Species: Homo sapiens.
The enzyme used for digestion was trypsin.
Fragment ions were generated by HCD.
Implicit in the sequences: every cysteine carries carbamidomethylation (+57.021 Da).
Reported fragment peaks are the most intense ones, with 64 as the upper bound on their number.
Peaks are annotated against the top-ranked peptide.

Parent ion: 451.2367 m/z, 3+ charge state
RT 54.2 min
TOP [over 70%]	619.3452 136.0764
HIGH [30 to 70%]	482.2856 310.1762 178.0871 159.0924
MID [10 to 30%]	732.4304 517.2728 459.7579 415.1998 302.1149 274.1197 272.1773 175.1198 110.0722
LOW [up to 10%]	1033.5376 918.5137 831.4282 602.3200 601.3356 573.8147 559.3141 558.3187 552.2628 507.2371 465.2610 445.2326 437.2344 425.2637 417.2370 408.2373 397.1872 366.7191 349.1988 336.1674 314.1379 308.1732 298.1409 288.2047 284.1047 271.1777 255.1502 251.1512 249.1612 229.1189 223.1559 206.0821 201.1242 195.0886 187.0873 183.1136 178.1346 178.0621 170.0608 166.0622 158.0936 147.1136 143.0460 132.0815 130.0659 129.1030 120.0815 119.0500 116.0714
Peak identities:
- imm H, 110.07
- imm Y, 136.08
- y1-NH3, 158.09
- imm W, 159.09
- y1, 175.12
- a1, 178.09
- int HG, 195.09
- int LD-CO, 201.12
- b1, 206.08
- int IH-CO, 223.16
- int LD, 229.12
- int IH, 251.15
- y2-NH3, 271.18
- int DW-CO, 274.12
- y2, 288.20
- int DW, 302.11
- int IHG, 308.17
- y5(2+), 310.18
- y6(2+), 366.72
- y3-NH3, 408.24
- int LDW, 415.20
- y3, 425.26
- int WIH, 437.23
- parent-H2O(3+), 445.23
- y7(2+), 459.76
- y4-NH3, 465.26
- y4, 482.29
- y8(2+), 517.27
- int DWIH, 552.26
- y9(2+), 573.81
- y5-NH3, 602.32
- y5, 619.35
- y6, 732.43
- y7, 918.51
- y8, 1033.54
Sequence: [+42.0106]-YLDWIHGHIR
Reliability: almost certain, 99%
Alternatives: n/a
Molecular formula: C64H90N18O15; Precursor error: +3.7 ppm; Protein match: Vitamin K-dependent protein C (PROC, P04070); Taxon: Homo sapiens; Residues whose order the peaks leave open: none